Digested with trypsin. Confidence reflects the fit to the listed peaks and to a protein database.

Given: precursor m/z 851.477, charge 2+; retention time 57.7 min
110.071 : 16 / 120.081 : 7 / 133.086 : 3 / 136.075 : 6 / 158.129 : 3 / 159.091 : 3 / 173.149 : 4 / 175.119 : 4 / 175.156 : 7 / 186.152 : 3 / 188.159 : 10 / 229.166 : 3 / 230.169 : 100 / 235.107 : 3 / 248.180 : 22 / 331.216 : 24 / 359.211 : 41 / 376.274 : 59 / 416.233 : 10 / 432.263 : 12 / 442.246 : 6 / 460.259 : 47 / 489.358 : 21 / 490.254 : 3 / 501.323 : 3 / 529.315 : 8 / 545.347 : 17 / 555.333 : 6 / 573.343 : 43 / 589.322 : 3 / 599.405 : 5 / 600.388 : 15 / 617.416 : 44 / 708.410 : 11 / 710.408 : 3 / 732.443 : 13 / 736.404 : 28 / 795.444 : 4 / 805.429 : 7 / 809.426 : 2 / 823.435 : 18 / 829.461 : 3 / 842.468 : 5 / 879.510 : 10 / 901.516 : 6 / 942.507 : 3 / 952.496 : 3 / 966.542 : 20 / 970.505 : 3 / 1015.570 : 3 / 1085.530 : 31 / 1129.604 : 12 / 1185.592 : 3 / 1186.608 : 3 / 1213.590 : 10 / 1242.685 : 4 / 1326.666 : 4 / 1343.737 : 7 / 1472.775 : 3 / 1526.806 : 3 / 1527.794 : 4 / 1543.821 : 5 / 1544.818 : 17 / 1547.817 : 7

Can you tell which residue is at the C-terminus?
Residue: lysine (K).

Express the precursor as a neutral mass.
Multiplying (m/z − 1.00728) by 2 gives a neutral mass of 1700.939 Da.

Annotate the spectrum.
376.27 is y1 | 489.36 is y2 | 617.42 is y3 | 732.44 is y4 | 879.51 is y5 | 966.54 is y6 | 1129.60 is y7 | 1242.69 is y8 | 1343.74 is y9 | 359.21 is b1 | 460.26 is b2 | 573.34 is b3 | 736.40 is b4 | 823.44 is b5 | 970.51 is b6 | 1085.53 is b7 | 1213.59 is b8 | 1326.67 is b9 | 599.41 is y3-H2O | 600.39 is y3-NH3 | 442.25 is b2-H2O | 555.33 is b3-H2O | 805.43 is b5-H2O | 952.50 is b6-H2O | 331.22 is a1 | 432.26 is a2 | 545.35 is a3 | 708.41 is a4 | 795.44 is a5 | 942.51 is a6 | 1185.59 is a8 | 842.47 is precursor-H2O 2+ | 235.11 is internal-SF | 120.08 is immonium F | 136.08 is immonium Y | 230.17 is tag ion

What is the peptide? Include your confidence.
* (+229.16)-ETLYSFDQLK(+229.16) (very high, 99%)

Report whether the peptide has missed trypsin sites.
Zero missed sites.

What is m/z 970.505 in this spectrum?
m/z: 970.505 | Ion: b6 | Description: the first 6 residues (ETLYSF), charge 1+

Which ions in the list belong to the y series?
y1, y2, y3, y4, y5, y6, y7, y8 and y9.

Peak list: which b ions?
b1, b2, b3, b4, b5, b6, b7, b8 and b9.